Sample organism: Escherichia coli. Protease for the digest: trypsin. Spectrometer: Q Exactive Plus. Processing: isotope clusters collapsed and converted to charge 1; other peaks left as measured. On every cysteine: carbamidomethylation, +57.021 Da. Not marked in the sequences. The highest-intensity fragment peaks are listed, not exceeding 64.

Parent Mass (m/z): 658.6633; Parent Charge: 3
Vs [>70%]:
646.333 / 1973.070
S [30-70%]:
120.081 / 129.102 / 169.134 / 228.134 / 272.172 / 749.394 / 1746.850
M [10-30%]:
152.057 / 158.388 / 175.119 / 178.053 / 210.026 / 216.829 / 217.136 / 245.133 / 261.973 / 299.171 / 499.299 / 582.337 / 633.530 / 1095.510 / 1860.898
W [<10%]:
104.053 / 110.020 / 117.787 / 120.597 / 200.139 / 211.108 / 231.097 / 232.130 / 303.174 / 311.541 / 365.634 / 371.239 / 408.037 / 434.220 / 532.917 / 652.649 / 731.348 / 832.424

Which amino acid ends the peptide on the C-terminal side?
Arginine, written R.

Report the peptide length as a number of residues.
17 residues.

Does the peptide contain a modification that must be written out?
None.

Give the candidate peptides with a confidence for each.
INALTDHTDLMTTLMQR
Est. probability: 0.99

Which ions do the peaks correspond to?
175.119  y1+
303.174  y2+
434.220  y3+
749.394  y6+
731.348  y12++
1746.850  y15+
1860.898  y16+
228.134  b2+
299.171  b3+
211.108  b2-NH3+
200.139  a2+
104.053  immonium M